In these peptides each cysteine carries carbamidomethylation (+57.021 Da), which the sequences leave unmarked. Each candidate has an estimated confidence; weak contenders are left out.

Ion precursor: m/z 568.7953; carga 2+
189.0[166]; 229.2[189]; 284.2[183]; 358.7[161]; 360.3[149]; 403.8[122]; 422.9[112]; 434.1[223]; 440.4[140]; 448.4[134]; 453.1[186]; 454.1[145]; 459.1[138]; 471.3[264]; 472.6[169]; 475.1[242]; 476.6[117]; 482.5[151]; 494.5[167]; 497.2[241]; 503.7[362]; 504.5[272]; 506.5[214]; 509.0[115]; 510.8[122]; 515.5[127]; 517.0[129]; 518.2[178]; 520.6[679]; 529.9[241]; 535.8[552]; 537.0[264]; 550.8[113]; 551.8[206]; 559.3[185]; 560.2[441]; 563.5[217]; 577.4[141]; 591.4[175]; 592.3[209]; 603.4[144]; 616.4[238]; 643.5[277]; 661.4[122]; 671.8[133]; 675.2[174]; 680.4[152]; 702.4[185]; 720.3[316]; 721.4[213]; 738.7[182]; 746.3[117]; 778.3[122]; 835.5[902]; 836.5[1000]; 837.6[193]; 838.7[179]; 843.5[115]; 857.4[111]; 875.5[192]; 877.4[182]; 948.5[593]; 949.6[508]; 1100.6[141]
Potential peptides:
  STFSPISDIGL	98%
Formula: C51H81N11O18
Intensity explained: 19%
Bond coverage: 2 of 10
Protein: Histone-lysine N-methyltransferase, H3 lysine-79 specific (DOT1L, Q8TEK3)
Taxon: Homo sapiens
Order taken from the database: S1-S7, I9-L11
Fragment assignments: 189.0 [b2+ or y2+], 284.2 [y3-H2O+], 560.2 [precursor-H2O++], 702.4 [b7-H2O+], 720.3 [b7+], 835.5 [b8+], 948.5 [y9+ or b9+]

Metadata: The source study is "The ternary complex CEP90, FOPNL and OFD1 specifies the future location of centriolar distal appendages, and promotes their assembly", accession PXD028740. The sample was obtained from Homo sapiens. The sample: strain: HEK293 Flp-In T-REx; material: centrosome-nucleus complexes; extract: streptavidin pull-down (BioID). For digestion, trypsin was used. Instrument used: Orbitrap Fusion. Fragmentation used: CID. Fragment tolerance: 0.5 m/z.